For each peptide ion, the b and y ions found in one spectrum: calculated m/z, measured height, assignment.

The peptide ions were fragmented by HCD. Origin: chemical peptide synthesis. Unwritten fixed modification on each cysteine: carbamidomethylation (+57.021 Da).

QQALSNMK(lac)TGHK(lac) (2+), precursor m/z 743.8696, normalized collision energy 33
110.071 9 imm(H)
219.134 9 y1
257.124 100 b2
356.193 73 y2
441.246 20 b4
514.262 13 y4
714.378 11 y5
959.461 16 y7
1074.525 9 b9
1159.578 38 y9

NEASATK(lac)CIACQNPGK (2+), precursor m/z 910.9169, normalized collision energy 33
147.113 14 y1
204.134 20 y2
244.093 89 b2
301.187 100 y3
315.130 53 b3
402.162 15 b4
415.230 31 y4
473.199 3 b5
543.289 13 y5
574.247 6 b6
774.363 64 b7
1674.721 2 b15

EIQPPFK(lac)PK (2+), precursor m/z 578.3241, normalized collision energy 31
147.113 15 y1
243.134 12 b2
244.166 13 y2
296.179 1 y4(2+)
344.705 10 y5(2+)
371.193 7 b3
393.231 26 y6(2+)
444.282 9 y3
591.350 5 y4
688.403 22 y5
712.366 4 b6
785.456 100 y6
913.514 1 y7

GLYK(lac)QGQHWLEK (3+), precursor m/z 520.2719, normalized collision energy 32
147.113 78 y1
171.113 67 b2
276.155 45 y2
334.176 5 b3
356.692 6 y5(2+)
389.239 39 y3
420.722 3 y6(2+)
424.219 1 b7(2+)
449.233 29 y7(2+)
513.262 8 y8(2+)
534.292 2 b4
575.319 42 y4
585.788 2 b9(2+)
613.320 90 y9(2+)
662.351 3 b5
694.852 100 y10(2+)
706.852 1 b11(2+)
712.378 30 y5
719.372 1 b6
840.436 4 y6
897.458 51 y7
984.490 3 b8
1025.516 37 y8
1170.569 1 b9
1225.632 4 y9

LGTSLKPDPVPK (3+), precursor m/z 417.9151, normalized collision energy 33
147.113 32 y1
171.113 16 b2
244.166 100 y2
272.160 23 b3
455.256 20 b9(2+)
697.424 11 b7
812.451 9 b8
909.504 19 b9

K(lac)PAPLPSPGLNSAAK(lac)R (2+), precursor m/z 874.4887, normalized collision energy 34
175.119 13 y1
298.176 17 b2
369.213 75 b3
446.272 3 y3
466.266 7 b4
493.275 18 y9(2+)
517.309 2 y4
536.791 2 y10(2+)
579.350 12 b5
585.317 17 y11(2+)
604.341 3 y5
641.859 3 y12(2+)
690.386 5 y13(2+)
718.384 7 y6
725.904 2 y14(2+)
763.435 1 b7
774.431 4 y15(2+)
831.468 11 y7
888.490 3 y8
985.543 31 y9
1072.575 8 y10
1169.627 100 y11
1282.711 10 y12
1379.764 58 y13
1450.801 18 y14
1547.854 4 y15

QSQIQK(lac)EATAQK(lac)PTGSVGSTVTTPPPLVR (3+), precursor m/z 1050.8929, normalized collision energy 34
175.119 14 y1
216.098 5 b2
274.187 2 y2
291.192 2 y5(2+)
339.719 4 y6(2+)
344.156 8 b3
457.241 9 b4
484.324 5 y4
581.377 8 y5
585.299 6 b5
678.430 100 y6
743.381 3 b12(2+)
779.477 18 y7
785.415 4 b6
833.462 4 y17(2+)
880.525 52 y8
914.458 5 b7
933.520 1 y18(2+)
979.594 15 y9
985.495 7 b8
1080.641 9 y10
1086.543 4 b9
1157.580 5 b10
1167.673 11 y11
1224.695 42 y12
1285.638 7 b11
1285.651 7 b24(2+)
1323.763 6 y13
1410.795 4 y14
1467.817 6 y15
1485.754 5 b12
1665.917 22 y17
1866.033 1 y18